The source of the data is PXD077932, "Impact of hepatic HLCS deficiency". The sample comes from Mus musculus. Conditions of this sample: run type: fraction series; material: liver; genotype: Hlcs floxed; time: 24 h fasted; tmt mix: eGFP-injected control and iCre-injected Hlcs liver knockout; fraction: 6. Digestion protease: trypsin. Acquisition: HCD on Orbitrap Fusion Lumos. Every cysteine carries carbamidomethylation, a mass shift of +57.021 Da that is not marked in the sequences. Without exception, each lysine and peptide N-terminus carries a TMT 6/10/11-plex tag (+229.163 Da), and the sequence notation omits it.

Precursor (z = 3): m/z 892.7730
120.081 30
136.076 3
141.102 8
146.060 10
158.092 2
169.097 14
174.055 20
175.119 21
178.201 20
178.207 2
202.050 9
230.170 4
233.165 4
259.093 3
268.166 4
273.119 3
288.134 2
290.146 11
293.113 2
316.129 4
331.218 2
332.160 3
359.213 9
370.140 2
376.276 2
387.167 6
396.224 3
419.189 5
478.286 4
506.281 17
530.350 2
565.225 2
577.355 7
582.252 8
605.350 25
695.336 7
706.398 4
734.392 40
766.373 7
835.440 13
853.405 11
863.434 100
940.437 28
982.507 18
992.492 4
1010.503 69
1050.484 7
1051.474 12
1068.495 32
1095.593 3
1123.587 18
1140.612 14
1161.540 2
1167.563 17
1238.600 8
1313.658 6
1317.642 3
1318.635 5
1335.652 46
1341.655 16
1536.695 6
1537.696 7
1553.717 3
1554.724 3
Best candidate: EFVEEFIW[Dioxidation]PAVQSSALYEDR [90%]
Mods: dioxidation on W8
Chemical formula: C120[13C]4H179N26[15N]O39
Monoisotopic mass: 2675.2958 Da
Error: +0.5 ppm
Intensity explained: 89%
Cleavages seen: 19 of 19
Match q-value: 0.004
Source protein: Argininosuccinate synthase (Ass1, P16460)
Protein's organism: Mus musculus
Precursor neutral mass: 2675.297 Da
Fragment annotation: 120.081 = imm. F, 136.076 = imm. Y, 141.102 = int. PA-CO, 158.092 = y1-NH3, 169.097 = int. PA, 175.119 = y1, 230.170 = intact tag, 259.093 = int. EE, 268.166 = int. PAV, 273.119 = y2-NH3, 288.134 = int. W[Dioxidation]P-CO, 290.146 = y2, 293.113 = int. YE, 316.129 = int. W[Dioxidation]P, 331.218 = a1, 332.160 = int. IW[Dioxidation], 359.213 = b1, 387.167 = int. W[Dioxidation]PA, 396.224 = int. PAVQ, 419.189 = y3, 478.286 = a2, 506.281 = b2, 565.225 = y4-NH3, 577.355 = a3, 582.252 = y4, 605.350 = b3, 695.336 = y5, 706.398 = a4, 734.392 = b4, 766.373 = y6, 835.440 = a5, 853.405 = y7, 863.434 = b5, 940.437 = y8, 982.507 = a6, 992.492 = b6-H2O, 1010.503 = b6, 1050.484 = y9-H2O, 1051.474 = y9-NH3, 1068.495 = y9, 1095.593 = a7, 1123.587 = b7, 1167.563 = y10, 1238.600 = y11, 1313.658 = a8, 1317.642 = y12-H2O, 1318.635 = y12-NH3, 1335.652 = y12, 1341.655 = b8, 1536.695 = y13-NH3, 1537.696 = y13-NH3 isotope, 1553.717 = y13, 1554.724 = y13 isotope